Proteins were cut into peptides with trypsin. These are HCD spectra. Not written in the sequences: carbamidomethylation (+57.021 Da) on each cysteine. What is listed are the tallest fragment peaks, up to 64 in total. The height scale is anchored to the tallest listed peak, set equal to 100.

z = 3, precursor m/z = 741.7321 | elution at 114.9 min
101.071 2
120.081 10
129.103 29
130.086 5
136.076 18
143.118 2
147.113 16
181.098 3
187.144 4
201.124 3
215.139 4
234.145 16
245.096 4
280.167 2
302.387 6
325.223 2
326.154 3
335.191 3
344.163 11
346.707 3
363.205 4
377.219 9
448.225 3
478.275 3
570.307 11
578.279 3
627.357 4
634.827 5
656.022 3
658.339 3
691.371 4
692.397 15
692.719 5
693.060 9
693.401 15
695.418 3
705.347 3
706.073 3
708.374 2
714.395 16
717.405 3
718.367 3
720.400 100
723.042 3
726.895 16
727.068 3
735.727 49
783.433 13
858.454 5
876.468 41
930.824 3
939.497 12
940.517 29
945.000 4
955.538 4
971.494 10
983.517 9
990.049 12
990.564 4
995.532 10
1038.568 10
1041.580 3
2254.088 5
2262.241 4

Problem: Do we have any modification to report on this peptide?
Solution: Modified: yes (oxidation on M1).

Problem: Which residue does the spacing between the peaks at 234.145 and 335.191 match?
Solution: The gap equals 101.046 and corresponds to threonine (T), which has a residue mass of 101.048.

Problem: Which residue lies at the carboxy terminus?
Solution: Residue: lysine (K).

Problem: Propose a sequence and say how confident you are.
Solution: M(ox)PVKWIAIESLADRVYTSK (very strong, 99%)

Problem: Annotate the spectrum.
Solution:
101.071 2 ?
120.081 10 ?
129.103 29 y1-H2O
130.086 5 y1-NH3
136.076 18 imm Y
143.118 2 ?
147.113 16 y1
181.098 3 b2-CH4SO
187.144 4 ?
201.124 3 int(SL)
215.139 4 ?
234.145 16 y2
245.096 4 b2
280.167 2 b3-CH4SO
302.387 6 ?
325.223 2 int(PVK)
326.154 3 b3-H2O
335.191 3 y3
344.163 11 b3
346.707 3 ?
363.205 4 ?
377.219 9 y6²⁺
448.225 3 ?
478.275 3 b8²⁺
570.307 11 y10²⁺
578.279 3 ?
627.357 4 ?
634.827 5 y11²⁺
656.022 3 ?
658.339 3 b5
691.371 4 y12²⁺
692.397 15 ?
692.719 5 y18³⁺
693.060 9 ?
693.401 15 ?
695.418 3 ?
705.347 3 ?
706.073 3 ?
708.374 2 ?
714.395 16 ?
717.405 3 ?
718.367 3 y13-NH3²⁺
720.400 100 precursor-CH4SO³⁺
723.042 3 ?
726.895 16 y13²⁺
727.068 3 ?
735.727 49 precursor-H2O³⁺
783.433 13 y14²⁺
858.454 5 ?
876.468 41 y15²⁺
930.824 3 ?
939.497 12 y8
940.517 29 y16²⁺
945.000 4 b16²⁺
955.538 4 b8
971.494 10 ?
983.517 9 ?
990.049 12 y17²⁺
990.564 4 ?
995.532 10 b17²⁺
1038.568 10 y18²⁺
1041.580 3 ?
2254.088 5 ?
2262.241 4 ?